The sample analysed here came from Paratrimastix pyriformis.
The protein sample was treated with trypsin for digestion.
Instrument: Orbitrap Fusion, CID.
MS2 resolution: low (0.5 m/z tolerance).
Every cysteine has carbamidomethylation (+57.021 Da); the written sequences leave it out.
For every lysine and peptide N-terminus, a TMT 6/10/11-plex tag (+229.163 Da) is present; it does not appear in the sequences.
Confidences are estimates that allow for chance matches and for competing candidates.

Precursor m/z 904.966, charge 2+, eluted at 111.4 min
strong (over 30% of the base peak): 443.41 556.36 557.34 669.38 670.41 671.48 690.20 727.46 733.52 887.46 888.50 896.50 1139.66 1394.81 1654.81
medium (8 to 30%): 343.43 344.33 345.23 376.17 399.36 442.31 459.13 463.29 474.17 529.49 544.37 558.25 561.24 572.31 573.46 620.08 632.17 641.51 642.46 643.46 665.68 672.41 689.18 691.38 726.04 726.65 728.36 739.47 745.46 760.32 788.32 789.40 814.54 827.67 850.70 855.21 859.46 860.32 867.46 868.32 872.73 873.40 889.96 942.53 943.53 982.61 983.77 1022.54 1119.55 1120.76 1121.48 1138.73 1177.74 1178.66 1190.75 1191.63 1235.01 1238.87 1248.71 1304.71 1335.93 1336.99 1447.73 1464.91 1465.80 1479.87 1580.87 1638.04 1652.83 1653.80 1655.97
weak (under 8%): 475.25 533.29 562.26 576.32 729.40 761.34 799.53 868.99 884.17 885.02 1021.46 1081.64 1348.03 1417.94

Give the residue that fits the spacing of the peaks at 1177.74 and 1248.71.
The gap amounts to 70.97; the matching residue is alanine (A) at residue mass 71.04.

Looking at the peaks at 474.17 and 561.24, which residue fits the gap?
Peak-to-peak difference 87.07; matches serine (S), residue mass 87.03.

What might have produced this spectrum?
DESAGVDSEAILFAR (prob. 0.99)

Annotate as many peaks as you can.
690.20 -> y6; 788.32 -> b6; 1119.55 -> b9; 561.24 -> b3; 474.17 -> b2; 691.38 -> y6 13C; 632.17 -> b4; 689.18 -> b5; 789.40 -> b6 13C; 760.32 -> a6; 1248.71 -> y12; 376.17 -> y3-NH3; 1464.91 -> y14; 1177.74 -> y11; 1447.73 -> y14-NH3; 1021.46 -> y9; 475.25 -> b2 13C; 562.26 -> b3 13C; 533.29 -> a3

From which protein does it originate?
UBR-type domain-containing protein (PAPYR_8638, A0ABQ8UDN7), residues 1132 to 1146.

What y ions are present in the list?
y6, y9, y11, y12 and y14.